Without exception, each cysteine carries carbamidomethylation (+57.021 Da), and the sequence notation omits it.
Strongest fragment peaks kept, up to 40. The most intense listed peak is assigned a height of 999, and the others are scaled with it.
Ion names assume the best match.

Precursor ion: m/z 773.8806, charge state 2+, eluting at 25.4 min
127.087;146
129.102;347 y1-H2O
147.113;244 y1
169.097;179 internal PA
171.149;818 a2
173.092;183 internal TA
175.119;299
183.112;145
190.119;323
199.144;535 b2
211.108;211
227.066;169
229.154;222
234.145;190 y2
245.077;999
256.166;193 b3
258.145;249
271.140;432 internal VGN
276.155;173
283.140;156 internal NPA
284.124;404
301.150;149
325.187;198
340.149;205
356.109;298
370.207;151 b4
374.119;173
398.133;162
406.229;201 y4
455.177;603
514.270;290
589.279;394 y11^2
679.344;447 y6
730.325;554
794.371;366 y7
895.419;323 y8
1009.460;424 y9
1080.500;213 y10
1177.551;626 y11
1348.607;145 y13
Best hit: VVGNPANTN(deam)CLTASK (99%)
Calculated monoisotopic mass: 1545.7457 Da
Precursor mass error: +0.6 ppm
Cleavages seen: 11 of 14
Source protein: Malate dehydrogenase, cytoplasmic (MDH1, P40925)
Position in protein: 128-142
Precursor neutral mass: 1545.747 Da

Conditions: This sample is of Homo sapiens origin. Fragmentation was done with HCD.